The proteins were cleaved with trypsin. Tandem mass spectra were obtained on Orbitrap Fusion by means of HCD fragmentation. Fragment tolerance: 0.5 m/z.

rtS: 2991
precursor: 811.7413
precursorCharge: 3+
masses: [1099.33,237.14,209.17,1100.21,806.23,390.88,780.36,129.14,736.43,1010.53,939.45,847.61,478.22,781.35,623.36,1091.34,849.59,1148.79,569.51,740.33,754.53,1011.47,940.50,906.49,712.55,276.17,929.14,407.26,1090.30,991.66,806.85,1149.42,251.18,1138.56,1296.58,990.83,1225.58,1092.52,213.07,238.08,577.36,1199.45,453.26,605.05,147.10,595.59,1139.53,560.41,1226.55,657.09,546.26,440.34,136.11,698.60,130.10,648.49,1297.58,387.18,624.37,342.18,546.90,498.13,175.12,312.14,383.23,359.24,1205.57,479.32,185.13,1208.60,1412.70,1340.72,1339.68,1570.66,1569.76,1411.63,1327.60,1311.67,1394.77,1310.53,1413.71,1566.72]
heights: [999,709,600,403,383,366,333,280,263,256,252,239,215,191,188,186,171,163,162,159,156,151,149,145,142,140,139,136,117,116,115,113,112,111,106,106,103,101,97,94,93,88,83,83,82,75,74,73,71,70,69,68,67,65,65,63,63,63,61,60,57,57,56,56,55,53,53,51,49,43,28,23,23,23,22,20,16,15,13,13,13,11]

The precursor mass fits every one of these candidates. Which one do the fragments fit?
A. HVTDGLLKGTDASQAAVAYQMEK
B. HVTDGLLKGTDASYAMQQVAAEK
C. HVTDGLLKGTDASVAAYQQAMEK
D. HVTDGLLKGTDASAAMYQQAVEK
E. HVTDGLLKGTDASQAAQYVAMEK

E, peptide HVTDGLLKGTDASQAAQYVAMEK. In terms of matched b and y ions, the counts are 25 for A, 22 for B, 23 for C, 20 for D and 29 for E.

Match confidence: 0.99
Assigned peaks:
m/z 129.14: y(1)-H2O
m/z 136.11: immonium Y
m/z 147.10: y(1)
m/z 209.17: a(2)
m/z 237.14: b(2)
m/z 276.17: y(2)
m/z 312.14: b(6)^2+
m/z 407.26: y(3)
m/z 453.26: b(4)
m/z 478.22: y(4)
m/z 479.32: y(4) iso1
m/z 569.51: b(11)^2+
m/z 577.36: y(5)
m/z 605.05: b(12)^2+
m/z 623.36: b(6)
m/z 624.37: b(6) iso1
m/z 648.49: b(13)^2+
m/z 712.55: b(14)^2+
m/z 736.43: b(7)
m/z 740.33: y(6)
m/z 847.61: b(17)^2+
m/z 849.59: y(16)^2+
m/z 929.14: b(18)^2+
m/z 939.45: y(8)
m/z 940.50: y(8) iso1
m/z 990.83: y(19)^2+
m/z 1010.53: y(9)
m/z 1011.47: y(9) iso1
m/z 1099.33: y(21)^2+
m/z 1138.56: y(10)
m/z 1148.79: y(22)^2+
m/z 1208.60: b(12)
m/z 1225.58: y(11)
m/z 1226.55: y(11) iso1
m/z 1296.58: y(12)
m/z 1297.58: y(12) iso1
m/z 1411.63: y(13)
m/z 1569.76: y(15)
m/z 1570.66: y(15) iso1